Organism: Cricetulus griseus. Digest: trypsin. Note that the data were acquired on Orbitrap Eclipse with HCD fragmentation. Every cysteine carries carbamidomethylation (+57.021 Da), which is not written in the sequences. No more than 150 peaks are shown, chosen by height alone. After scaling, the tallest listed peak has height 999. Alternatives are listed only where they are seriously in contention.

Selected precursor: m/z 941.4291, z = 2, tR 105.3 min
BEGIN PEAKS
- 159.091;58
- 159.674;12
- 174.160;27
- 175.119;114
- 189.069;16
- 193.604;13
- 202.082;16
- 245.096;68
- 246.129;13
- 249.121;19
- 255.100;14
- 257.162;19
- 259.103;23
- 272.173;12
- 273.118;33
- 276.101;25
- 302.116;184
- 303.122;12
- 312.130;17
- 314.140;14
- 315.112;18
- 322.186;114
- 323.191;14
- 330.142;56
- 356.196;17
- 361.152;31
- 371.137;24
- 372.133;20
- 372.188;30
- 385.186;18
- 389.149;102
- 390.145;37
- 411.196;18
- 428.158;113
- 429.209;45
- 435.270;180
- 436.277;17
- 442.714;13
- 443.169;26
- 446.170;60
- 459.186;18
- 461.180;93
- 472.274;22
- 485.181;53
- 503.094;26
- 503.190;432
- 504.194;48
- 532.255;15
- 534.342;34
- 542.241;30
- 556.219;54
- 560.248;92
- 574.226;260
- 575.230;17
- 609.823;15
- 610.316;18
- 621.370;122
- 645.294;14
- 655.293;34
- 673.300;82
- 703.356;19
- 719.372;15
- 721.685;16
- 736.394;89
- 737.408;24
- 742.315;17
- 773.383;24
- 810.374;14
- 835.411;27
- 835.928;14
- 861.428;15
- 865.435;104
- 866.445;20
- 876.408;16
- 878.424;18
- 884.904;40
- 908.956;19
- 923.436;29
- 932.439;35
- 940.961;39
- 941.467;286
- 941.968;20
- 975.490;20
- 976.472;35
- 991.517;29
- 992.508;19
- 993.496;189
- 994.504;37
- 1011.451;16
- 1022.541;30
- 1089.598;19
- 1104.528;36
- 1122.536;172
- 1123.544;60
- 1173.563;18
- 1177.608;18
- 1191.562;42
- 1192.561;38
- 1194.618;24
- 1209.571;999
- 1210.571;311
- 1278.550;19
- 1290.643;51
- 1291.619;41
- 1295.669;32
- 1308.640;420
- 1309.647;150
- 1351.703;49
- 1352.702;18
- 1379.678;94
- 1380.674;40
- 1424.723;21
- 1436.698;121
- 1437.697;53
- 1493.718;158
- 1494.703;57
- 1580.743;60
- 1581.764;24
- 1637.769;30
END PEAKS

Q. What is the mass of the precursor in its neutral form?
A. 1880.844 Da, i.e. (m/z − 1.00728) × 2.

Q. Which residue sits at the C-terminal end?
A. Arginine (R)

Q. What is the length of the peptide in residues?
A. A total of 18 residues.

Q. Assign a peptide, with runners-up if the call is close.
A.
  (+42.01)-AMGSGGAVSEQEDSVLFR (99%)

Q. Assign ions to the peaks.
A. 175.12 y1; 189.07 int(MG); 202.08 int(GSG); 245.10 b2; 259.10 int(GSGG); 273.12 int(SGGA); 276.10 int(MGS); 302.12 b3; 322.19 y2; 323.19 y2 13C; 361.15 a4; 371.14 b4-H2O; 389.15 b4; 428.16 b5-H2O; 435.27 y3; 436.28 y3 13C; 446.17 b5; 485.18 b6-H2O; 503.19 b6; 504.19 b6 13C; 534.34 y4; 556.22 b7-H2O; 574.23 b7; 575.23 b7 13C; 621.37 y5; 655.29 b8-H2O; 673.30 b8; 719.37 y6-NH3; 736.39 y6; 742.32 b9-H2O; 810.37 y16-H2O++; 865.44 y7; 866.45 y7 13C; 884.90 y17++; 932.44 precursor-H2O++; 975.49 y8-H2O; 976.47 y8-NH3; 993.50 y8; 994.50 y8 13C; 1104.53 y9-H2O; 1122.54 y9; 1123.54 y9 13C; 1191.56 y10-H2O; 1192.56 y10-H2O 13C; 1209.57 y10; 1210.57 y10 13C; 1290.64 y11-H2O; 1291.62 y11-NH3; 1308.64 y11; 1309.65 y11 13C; 1379.68 y12; 1380.67 y12 13C; 1436.70 y13; 1437.70 y13 13C; 1493.72 y14; 1580.74 y15; 1637.77 y16